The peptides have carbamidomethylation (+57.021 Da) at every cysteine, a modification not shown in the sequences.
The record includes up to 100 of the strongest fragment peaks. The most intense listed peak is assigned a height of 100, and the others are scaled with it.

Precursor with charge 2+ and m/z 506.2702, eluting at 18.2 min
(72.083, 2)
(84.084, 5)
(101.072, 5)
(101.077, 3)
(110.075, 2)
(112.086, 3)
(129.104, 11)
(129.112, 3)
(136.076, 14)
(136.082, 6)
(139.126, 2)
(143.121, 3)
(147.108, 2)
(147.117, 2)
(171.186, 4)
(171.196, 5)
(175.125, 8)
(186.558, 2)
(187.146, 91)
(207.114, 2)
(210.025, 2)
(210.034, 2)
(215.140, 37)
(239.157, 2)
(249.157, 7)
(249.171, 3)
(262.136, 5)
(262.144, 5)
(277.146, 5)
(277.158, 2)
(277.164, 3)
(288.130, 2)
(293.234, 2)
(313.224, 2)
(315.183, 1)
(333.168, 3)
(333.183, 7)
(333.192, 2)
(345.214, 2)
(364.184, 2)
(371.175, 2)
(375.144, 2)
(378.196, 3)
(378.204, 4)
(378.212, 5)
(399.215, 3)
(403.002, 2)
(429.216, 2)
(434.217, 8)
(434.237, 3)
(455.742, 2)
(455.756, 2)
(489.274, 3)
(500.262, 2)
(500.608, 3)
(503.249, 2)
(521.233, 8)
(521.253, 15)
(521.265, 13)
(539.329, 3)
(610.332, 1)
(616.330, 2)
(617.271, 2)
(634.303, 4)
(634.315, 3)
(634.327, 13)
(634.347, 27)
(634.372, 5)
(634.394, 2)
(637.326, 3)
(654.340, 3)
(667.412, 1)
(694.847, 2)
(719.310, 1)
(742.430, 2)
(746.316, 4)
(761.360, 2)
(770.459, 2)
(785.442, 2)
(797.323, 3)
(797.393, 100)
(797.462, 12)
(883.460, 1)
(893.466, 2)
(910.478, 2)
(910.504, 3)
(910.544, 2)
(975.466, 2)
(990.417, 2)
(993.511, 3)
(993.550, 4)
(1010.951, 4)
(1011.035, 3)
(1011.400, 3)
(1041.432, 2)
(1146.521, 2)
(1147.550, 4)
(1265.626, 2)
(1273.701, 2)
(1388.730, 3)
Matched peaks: 262.136 [y2], 333.183 [y3], 434.217 [y4], 521.253 [y5], 634.347 [y6], 797.393 [y7], 910.478 [y8], 455.742 [y8++], 215.140 [b2], 378.204 [b3], 503.249 [y5-H2O], 616.330 [y6-H2O], 893.466 [y8-NH3], 187.146 [a2], 364.184 [internal-YLS], 136.076 [imm. Y]
Rank 1: TLYLSTADK
Estimated probability: 0.99
PTMs: none; Theoretical neutral mass: 1010.5284 Da

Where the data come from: This one is from Streptomyces globisporus. Streptomyces isolates from the rhizosphere of wild medicinal plants are screened for novel bioactive compounds, with shotgun proteomics used to support discovery and characterization. Isolates were grown in ISP-4 broth for three days and their intracellular proteins were profiled. Sample details: material: mycelium; setting: rhizosphere isolate of wild medicinal plants; medium: ISP-4 broth; time: 3 days growth; extract: intracellular proteins, tryptic digest. Enzyme used for proteolysis: trypsin. Source instrument: TripleTOF 5600.